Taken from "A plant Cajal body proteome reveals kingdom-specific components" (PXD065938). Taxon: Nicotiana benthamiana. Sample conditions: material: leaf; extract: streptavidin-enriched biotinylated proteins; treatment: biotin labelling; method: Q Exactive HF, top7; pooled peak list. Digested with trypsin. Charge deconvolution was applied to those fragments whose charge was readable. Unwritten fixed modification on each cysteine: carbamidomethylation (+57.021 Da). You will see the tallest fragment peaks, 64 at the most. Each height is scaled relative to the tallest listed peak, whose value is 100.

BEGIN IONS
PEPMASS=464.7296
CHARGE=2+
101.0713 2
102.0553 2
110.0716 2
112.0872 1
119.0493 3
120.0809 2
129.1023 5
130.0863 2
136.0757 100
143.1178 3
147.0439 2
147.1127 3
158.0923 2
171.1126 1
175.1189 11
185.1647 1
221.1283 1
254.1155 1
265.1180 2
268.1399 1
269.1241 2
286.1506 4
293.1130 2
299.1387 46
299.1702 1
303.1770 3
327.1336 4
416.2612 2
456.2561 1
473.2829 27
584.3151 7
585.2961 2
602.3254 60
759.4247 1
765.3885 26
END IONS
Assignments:
- 101.0713: immonium Q
- 102.0553: immonium E
- 112.0872: immonium R-NH3
- 136.0757: immonium Y
- 143.1178: int(GL-CO)
- 158.0923: y1-NH3
- 171.1126: int(GL)
- 175.1189: y1
- 265.1180: int(YE-CO)
- 286.1506: y2-NH3
- 293.1130: int(YE)
- 299.1387: a2
- 299.1702: int(GLQ)
- 303.1770: y2
- 327.1336: b2
- 416.2612: y3
- 456.2561: y4-NH3
- 473.2829: y4
- 584.3151: y5-H2O
- 585.2961: y5-NH3
- 602.3254: y5
- 765.3885: y6
Putative peptide: YYEGLQR - 99%
Mods: none
Calculated mass: 927.4450 Da
Error: -0.4 ppm
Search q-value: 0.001
Residues whose order the peaks leave open: none